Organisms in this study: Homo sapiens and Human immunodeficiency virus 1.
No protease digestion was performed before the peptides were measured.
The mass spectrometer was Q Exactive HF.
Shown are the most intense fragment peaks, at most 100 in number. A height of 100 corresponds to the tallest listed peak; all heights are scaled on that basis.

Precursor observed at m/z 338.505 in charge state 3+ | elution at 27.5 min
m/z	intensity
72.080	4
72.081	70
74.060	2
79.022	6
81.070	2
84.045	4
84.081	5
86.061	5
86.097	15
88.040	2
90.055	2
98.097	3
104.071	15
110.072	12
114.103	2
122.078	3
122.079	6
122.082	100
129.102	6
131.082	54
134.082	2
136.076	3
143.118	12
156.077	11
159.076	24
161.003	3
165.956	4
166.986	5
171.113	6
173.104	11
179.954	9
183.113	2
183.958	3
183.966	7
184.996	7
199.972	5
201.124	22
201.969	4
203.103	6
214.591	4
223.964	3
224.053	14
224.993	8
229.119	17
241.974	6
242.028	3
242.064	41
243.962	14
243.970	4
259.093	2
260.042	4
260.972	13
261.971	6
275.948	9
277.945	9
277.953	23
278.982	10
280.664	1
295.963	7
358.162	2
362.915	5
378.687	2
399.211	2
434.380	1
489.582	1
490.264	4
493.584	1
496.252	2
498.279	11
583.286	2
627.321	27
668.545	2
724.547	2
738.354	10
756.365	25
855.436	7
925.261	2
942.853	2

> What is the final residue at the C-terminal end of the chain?
H = histidine.

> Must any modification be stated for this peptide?
No, none.

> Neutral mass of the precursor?
1012.493 Da. Working: subtract the proton mass 1.00728 from the m/z, then multiply by 3.

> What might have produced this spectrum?
SAVEEVRSH (99%)

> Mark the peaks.
Imm-V at 72.081; Imm-E-H2O at 84.045; Imm-H at 110.072; a2 at 131.082; y1 at 156.077; b2 at 159.076; int(VEE) at 358.162; y6++ at 378.687; y3 at 399.211; y4 at 498.279; y5 at 627.321; y6-H2O at 738.354; y6 at 756.365; y7 at 855.436

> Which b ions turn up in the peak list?
b2.

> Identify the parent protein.
ADP-ribosylation factor-binding protein GGA2 (GGA2, Q9UJY4, Homo sapiens), residues 233 to 241.